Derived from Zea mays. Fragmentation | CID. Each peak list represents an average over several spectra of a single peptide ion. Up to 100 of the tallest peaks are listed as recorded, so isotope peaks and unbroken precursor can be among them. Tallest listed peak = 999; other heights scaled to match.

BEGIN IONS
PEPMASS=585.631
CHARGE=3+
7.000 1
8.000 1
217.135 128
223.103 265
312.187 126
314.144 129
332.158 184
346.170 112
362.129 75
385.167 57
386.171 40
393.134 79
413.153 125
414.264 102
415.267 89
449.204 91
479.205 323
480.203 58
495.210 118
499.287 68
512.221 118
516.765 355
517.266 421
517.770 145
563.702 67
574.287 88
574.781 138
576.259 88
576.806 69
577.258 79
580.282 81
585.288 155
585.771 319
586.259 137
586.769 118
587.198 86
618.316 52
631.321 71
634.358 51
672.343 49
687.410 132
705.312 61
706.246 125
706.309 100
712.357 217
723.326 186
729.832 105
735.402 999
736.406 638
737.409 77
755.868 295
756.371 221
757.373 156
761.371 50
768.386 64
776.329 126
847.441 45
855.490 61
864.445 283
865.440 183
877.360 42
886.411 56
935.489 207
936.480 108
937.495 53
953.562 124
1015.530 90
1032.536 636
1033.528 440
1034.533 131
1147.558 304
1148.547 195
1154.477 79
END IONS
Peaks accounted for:
217.14 a2
314.14 b3-H2O
332.16 b3
385.17 AEPS internal
414.26 y4
479.21 SYID internal
480.20 SYID internal isotope
495.21 b4
516.77 y10++
517.27 y10++ isotope
517.77 y10++ 2nd isotope
574.29 y11++
705.31 b6-H2O
712.36 y13++
723.33 b6
735.40 y7
736.41 y7 isotope
737.41 y7 2nd isotope
755.87 y14++
756.37 y14++ isotope
864.45 y8
865.44 y8 isotope
935.49 y9
936.48 y9 isotope
937.50 y9 2nd isotope
1032.54 y10
1033.53 y10 isotope
1034.53 y10 2nd isotope
1147.56 y11
1148.55 y11 isotope
First choice: MLSYIDPAEPSHGPLK 0.99
Elemental formula: C79H123N19O24S | Theoretical neutral mass: 1753.8709 Da | Intensity explained: 64% | Bond coverage: 9 of 15 | Residues the ladder does not order: M1-L2, P10-H12, G13-K16